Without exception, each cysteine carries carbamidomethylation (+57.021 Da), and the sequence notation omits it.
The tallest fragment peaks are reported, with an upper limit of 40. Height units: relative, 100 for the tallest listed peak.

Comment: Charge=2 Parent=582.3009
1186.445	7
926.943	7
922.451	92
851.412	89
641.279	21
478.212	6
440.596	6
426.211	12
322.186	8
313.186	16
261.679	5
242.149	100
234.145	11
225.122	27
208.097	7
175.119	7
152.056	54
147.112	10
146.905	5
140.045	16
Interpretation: LQAPIYEDSK [confident]
Matched intensity: 76%; Cleavages seen: 6 of 9; Species: Caenorhabditis elegans
Ion assignments:
y1: 147.112
b2-NH3: 225.122
y2: 234.145
b2: 242.149
b3: 313.186
y7^2: 426.211
y4: 478.212
y5: 641.279
y7: 851.412
y8: 922.451

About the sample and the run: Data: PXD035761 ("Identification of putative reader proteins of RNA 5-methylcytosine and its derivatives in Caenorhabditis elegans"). Organism of origin: Caenorhabditis elegans. Sample conditions: material: whole worm lysate, RNA bait pulldown; time: gravid adult; medium: NGM plates with E. coli HB101. Digestion: trypsin. Instrument used: Q Exactive. Processing: isotope clusters collapsed and converted to charge 1; other peaks left as measured.